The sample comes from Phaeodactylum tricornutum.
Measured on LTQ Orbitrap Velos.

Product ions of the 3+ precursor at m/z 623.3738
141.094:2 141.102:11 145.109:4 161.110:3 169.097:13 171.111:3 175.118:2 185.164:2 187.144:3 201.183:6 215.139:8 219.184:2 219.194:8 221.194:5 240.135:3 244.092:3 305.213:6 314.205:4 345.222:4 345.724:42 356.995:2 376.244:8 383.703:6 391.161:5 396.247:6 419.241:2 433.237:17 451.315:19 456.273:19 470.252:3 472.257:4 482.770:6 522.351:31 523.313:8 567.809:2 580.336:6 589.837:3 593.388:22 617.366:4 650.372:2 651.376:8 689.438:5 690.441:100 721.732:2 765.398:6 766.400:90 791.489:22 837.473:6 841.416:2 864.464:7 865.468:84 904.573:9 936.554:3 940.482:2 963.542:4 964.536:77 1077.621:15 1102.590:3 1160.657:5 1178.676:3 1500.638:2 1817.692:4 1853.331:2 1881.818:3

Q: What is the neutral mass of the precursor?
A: 1867.100 Da; that is (m/z − 1.00728) times 3.

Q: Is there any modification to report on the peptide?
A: Yes, the peptide has an iTRAQ 8-plex tag on the N-terminus and an iTRAQ 8-plex tag on K13.

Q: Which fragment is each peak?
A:
m/z 451.315: y1 +K(itraq8)
m/z 522.351: y2 +A
m/z 593.388: y3 +A
m/z 690.441: y4 +P
m/z 345.724: y4++
m/z 791.489: y5 +T
m/z 396.247: y5++
m/z 904.573: y6 +L
m/z 376.244: b1 +(itraq8)-A
m/z 523.313: b2 +F
m/z 580.336: b3 +G
m/z 651.376: b4 +A
m/z 766.400: b5 +D
m/z 865.468: b6 +V
m/z 964.536: b7 +V
m/z 1077.621: b8 +L
m/z 1178.676: b9 +T
m/z 1160.657: b9-H2O
m/z 837.473: a6
m/z 617.366: precursor-H2O+++
m/z 141.102: PA-CO internal
m/z 169.097: PA internal
m/z 187.144: LT-CO internal
m/z 215.139: LT internal
m/z 240.135: PAA internal
m/z 244.092: GAD internal
m/z 314.205: VLT internal
m/z 391.161: FGAD internal
m/z 305.213: whole tag

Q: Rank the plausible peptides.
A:
  (itraq8)-AFGADVVLTPAAK(itraq8): 0.99

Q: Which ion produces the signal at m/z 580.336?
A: At m/z 580.336 the ion is b3, which denotes the first 3 residues (AFG), charge 1+.